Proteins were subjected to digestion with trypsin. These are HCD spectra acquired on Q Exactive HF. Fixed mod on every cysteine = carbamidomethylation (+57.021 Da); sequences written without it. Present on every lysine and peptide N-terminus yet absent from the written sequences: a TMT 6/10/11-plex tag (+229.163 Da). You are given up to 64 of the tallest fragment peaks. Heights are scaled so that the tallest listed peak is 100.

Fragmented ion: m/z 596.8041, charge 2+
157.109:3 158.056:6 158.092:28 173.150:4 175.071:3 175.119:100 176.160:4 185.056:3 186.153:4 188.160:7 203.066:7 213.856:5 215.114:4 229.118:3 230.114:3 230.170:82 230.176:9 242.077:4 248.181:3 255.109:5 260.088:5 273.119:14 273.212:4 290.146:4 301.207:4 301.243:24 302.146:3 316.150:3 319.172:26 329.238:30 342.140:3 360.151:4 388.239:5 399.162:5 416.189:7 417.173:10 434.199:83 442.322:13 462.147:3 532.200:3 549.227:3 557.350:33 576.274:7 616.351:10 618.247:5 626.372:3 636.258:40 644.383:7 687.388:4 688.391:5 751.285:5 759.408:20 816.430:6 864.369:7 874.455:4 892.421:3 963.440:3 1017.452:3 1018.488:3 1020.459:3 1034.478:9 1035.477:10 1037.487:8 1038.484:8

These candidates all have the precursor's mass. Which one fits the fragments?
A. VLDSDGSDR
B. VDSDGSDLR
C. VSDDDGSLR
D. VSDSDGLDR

A.

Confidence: 99%
Fragment matches: y1 at 175.119; y4 at 434.199; tag ion at 230.170; y6 at 636.258; b3 at 557.350; b1 at 329.238; y1-NH3 at 158.092; a1 at 301.243; b5 at 759.408; y2-NH3 at 273.119; b2 at 442.322; y4-NH3 at 417.173; y4-H2O at 416.189; y8 at 864.369; DS internal at 203.066; b4 at 644.383; b6 at 816.430; y7 at 751.285; SDG internal at 260.088; y6-H2O at 618.247; y2 at 290.146; SDG-H2O internal at 242.077; y3-NH3 at 360.151; y5-NH3 at 532.200; LDS internal at 316.150; b8 at 1018.488; y1-H2O at 157.109; LD internal at 229.118; DS-H2O internal at 185.056; y5 at 549.227; b4-H2O at 626.372; DS-CO internal at 175.071
Another precursor seems to contribute: ASLDAADSGR, 2+, precursor 596.31. Ions: y3 at 319.172; b2 at 388.239; y6 at 576.274; b4 at 616.351; b5 at 687.388